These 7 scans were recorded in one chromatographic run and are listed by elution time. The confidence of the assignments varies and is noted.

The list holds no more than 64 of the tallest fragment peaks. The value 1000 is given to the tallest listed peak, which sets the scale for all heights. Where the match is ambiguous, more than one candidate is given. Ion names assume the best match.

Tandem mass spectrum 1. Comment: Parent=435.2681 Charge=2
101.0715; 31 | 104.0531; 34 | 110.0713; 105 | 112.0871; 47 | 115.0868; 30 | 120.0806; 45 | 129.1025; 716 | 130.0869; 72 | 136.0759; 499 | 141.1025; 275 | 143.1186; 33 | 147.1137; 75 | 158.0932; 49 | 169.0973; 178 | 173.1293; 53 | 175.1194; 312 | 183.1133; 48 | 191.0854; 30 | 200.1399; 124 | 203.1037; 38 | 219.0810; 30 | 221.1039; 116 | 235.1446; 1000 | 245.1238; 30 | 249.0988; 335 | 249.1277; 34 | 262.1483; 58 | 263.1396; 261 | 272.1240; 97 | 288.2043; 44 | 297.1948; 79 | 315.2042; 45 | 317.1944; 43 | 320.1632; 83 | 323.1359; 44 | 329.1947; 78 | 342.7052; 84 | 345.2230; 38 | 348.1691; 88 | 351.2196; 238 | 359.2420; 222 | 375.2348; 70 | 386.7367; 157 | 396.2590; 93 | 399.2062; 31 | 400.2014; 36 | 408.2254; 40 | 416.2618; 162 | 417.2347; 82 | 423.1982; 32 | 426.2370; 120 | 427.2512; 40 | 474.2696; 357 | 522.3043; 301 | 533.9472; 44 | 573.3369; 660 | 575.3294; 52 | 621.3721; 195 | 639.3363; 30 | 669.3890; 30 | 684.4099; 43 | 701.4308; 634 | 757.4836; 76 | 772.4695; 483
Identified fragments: none
Assignment: none found

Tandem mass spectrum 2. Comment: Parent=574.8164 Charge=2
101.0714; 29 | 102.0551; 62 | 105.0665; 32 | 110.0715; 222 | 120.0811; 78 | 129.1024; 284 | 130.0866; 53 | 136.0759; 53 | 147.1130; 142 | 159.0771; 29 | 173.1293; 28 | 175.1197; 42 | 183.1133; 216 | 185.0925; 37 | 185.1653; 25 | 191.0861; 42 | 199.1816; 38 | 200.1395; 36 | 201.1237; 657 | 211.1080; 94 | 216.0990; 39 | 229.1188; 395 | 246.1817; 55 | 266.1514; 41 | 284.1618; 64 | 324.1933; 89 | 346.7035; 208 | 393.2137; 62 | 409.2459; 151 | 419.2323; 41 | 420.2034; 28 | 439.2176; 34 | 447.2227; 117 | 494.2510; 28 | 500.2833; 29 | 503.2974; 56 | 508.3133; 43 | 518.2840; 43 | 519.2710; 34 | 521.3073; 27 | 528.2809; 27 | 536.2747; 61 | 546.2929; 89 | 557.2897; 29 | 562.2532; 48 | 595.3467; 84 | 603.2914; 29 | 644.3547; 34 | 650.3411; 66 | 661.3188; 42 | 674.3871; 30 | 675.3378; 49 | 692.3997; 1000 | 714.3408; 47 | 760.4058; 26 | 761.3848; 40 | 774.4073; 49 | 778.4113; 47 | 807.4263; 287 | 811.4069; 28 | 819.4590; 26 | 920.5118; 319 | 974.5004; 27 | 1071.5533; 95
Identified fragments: 102.0551 [a1]; 129.1024 [y1-H2O]; 130.0866 [y1-NH3]; 136.0759 [immonium Y]; 147.1130 [y1]; 185.0925 [PS internal]; 201.1237 [a2]; 211.1080 [b2-H2O]; 229.1188 [b2]; 246.1817 [y2]; 266.1514 [PSV-H2O internal]; 284.1618 [PSV internal]; 324.1933 [b3-H2O]; 346.7035 [y6++]; 409.2459 [y3]; 439.2176 [b4-H2O]; 447.2227 [PSVY internal]; 508.3133 [y4]; 536.2747 [b5-H2O]; 546.2929 [PSVYV internal]; 595.3467 [y5]; 674.3871 [y6-H2O]; 692.3997 [y6]; 807.4263 [y7]; 920.5118 [y8]
Assignment: EVLDPSVYVK (0.99)
Organism: Methanococcus maripaludis

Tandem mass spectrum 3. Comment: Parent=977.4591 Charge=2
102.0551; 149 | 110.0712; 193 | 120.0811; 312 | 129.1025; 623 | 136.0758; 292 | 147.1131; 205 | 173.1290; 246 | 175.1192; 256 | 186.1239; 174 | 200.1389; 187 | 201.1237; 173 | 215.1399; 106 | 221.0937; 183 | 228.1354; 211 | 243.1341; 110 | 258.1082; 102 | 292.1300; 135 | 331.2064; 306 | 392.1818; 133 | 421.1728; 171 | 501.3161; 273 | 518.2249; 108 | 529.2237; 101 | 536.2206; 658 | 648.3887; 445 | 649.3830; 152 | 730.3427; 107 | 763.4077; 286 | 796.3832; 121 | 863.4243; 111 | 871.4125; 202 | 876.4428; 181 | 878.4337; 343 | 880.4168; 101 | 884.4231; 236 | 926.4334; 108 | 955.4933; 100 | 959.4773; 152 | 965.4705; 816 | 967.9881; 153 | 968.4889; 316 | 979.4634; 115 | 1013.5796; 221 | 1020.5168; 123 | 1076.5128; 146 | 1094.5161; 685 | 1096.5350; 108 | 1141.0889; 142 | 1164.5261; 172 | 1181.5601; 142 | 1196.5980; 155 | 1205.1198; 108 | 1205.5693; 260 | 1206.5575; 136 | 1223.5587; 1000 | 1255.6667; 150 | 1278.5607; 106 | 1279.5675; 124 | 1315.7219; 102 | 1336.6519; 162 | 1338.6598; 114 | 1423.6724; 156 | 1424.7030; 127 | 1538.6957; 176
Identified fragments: none
Assignment: unassigned

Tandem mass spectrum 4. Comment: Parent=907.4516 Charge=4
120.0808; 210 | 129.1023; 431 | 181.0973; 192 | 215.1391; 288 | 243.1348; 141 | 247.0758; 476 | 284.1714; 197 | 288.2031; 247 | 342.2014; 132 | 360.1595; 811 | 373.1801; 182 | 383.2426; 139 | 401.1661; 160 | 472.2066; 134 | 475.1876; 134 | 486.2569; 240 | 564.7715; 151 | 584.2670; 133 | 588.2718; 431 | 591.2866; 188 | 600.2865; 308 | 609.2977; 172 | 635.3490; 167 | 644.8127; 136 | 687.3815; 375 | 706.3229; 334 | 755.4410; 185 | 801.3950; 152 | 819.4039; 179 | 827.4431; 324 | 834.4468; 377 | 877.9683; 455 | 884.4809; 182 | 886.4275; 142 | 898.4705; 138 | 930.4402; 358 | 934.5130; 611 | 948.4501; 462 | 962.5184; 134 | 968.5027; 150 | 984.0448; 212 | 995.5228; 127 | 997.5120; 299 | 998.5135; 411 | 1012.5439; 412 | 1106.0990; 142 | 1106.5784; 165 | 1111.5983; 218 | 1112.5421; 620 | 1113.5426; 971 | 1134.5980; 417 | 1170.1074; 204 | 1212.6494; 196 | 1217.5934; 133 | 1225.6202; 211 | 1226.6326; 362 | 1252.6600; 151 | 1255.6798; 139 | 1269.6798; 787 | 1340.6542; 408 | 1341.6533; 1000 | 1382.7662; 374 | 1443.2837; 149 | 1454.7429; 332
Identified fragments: none
Assignment: unknown
Some peaks fit a peptide that may have been co-isolated: MDIIDIDYFGNIDLR [z=2] - 247.0758 [b2]; 288.2031 [y2]; 360.1595 [b3]; 588.2718 [b5]; 687.3815 [y6]; 834.4468 [y7]; 997.5120 [y8]; 1112.5421 [y9]; 1225.6202 [y10]; 1340.6542 [y11]

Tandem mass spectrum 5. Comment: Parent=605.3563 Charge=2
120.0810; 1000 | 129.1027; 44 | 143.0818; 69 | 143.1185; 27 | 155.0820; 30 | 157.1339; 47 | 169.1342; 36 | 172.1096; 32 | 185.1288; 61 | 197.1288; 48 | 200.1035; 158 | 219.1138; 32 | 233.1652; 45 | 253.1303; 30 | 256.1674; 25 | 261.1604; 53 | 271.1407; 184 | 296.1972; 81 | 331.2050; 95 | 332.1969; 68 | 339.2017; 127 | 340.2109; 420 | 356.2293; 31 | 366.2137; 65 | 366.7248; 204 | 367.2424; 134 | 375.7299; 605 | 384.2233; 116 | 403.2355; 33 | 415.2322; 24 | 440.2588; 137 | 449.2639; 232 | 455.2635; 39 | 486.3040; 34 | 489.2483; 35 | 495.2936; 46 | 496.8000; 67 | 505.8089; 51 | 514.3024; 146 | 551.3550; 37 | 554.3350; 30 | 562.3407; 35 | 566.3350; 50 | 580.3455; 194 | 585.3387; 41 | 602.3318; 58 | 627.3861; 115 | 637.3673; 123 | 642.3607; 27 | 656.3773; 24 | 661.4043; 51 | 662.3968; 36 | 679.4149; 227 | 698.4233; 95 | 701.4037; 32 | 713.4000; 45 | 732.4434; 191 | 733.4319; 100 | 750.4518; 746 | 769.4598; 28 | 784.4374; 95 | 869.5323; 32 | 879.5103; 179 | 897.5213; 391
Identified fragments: none
Assignment: unassigned

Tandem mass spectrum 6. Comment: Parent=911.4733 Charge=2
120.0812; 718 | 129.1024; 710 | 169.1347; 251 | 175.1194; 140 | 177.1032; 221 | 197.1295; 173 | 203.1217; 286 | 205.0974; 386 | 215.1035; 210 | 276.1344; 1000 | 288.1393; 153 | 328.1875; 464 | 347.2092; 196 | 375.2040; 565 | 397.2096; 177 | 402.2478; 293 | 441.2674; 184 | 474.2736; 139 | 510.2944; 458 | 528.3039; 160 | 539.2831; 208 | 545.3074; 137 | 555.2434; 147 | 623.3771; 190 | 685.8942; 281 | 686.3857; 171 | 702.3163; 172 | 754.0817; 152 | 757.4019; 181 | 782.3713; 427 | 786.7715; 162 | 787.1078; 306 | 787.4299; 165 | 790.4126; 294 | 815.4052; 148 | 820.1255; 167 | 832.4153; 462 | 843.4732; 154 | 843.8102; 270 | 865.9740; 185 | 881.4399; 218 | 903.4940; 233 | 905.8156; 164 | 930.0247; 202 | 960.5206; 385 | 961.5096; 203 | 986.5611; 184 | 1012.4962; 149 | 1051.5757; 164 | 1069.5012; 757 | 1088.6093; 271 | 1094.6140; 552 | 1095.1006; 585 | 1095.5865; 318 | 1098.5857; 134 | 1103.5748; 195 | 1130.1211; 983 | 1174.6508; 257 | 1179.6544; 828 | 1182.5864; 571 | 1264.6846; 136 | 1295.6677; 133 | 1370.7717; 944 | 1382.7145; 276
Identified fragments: none
Assignment: no reliable match
Some peaks fit a peptide that may have been co-isolated: DVILSIIGMVGADGATYK [z=2] - 215.1035 [b2]; 328.1875 [b3]; 441.2674 [b4]; 528.3039 [b5]; 539.2831 [y5]; 782.3713 [y8]; 881.4399 [y9]; 1069.5012 [y11]; 1182.5864 [y12]; 1295.6677 [y13]

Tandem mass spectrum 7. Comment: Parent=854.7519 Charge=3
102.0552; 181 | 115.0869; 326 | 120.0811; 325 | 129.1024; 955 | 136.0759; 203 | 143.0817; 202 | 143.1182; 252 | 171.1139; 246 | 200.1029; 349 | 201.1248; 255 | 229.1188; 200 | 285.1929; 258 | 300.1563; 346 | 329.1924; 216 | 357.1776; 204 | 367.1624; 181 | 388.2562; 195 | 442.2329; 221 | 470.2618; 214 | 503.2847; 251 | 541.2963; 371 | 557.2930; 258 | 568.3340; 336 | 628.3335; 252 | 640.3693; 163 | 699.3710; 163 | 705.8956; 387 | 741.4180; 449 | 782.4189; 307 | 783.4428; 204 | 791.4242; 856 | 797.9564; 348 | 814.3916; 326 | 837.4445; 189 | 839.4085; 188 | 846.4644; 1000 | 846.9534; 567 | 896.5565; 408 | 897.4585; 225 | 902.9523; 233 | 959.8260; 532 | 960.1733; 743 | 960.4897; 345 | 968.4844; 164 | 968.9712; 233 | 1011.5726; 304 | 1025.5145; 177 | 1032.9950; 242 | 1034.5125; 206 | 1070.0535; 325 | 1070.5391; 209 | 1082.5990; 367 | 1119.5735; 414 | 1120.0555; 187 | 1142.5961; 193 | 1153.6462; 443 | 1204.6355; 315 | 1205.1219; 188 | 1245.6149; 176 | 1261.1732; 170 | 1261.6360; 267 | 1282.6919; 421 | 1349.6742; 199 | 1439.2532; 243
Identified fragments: 102.0552 [a1]; 329.1924 [y3]; 367.1624 [b4-H2O]; 902.9523 [y17++]; 968.4844 [y18++]; 1032.9950 [y19++]; 1349.6742 [y12]
Assignment: ESPALEMGADLVVTSMDKLMDGPR (0.60)

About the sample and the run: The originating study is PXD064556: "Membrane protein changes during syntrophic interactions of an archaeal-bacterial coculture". The study's record names Nitratidesulfovibrio vulgaris str. Hildenborough and Methanococcus maripaludis S2. Sample details: treatment: monoculture; material: whole cells; medium: CCMA medium, anaerobic, 37 °C; time: stationary phase. The protease used was trypsin. Fragmentation was carried out by HCD, with Orbitrap Exploris 480 as the instrument.